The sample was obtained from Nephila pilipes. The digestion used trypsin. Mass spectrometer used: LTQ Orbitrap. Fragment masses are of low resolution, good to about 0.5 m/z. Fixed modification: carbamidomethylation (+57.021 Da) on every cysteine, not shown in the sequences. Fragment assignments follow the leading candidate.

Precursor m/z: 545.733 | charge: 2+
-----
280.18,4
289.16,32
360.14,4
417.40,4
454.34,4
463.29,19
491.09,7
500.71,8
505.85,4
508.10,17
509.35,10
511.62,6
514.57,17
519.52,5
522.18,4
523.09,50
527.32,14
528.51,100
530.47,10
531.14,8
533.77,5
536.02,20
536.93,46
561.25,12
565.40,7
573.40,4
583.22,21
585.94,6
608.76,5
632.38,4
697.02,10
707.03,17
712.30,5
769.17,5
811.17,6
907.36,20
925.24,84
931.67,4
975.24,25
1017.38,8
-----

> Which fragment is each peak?
280.18 [y(2) +NF]; 508.10 [y(4) +NN]; 712.30 [y(6) +GF]; 769.17 [y(7) +G]; 583.22 [b(6)]; 697.02 [b(7) +N]; 811.17 [b(8) +N]; 925.24 [b(9) +N]; 491.09 [y(4)-NH3]; 907.36 [b(9)-H2O]; 536.93 [prec-H2O^2]

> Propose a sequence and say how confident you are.
YGTGGFNNNF
Reliability: 99%
Alternative assignments: none

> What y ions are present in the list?
y2, y4, y6 and y7.

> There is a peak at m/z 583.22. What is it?
At m/z 583.22 the ion is b(6), which denotes the first 6 residues (YGTGGF), charge 1+.

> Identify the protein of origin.
Tubuliform egg casing silk strands structural domain-containing protein (NPIL_571941, A0A8X6MY14), residues 1915 to 1924.

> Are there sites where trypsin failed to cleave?
Count: 0.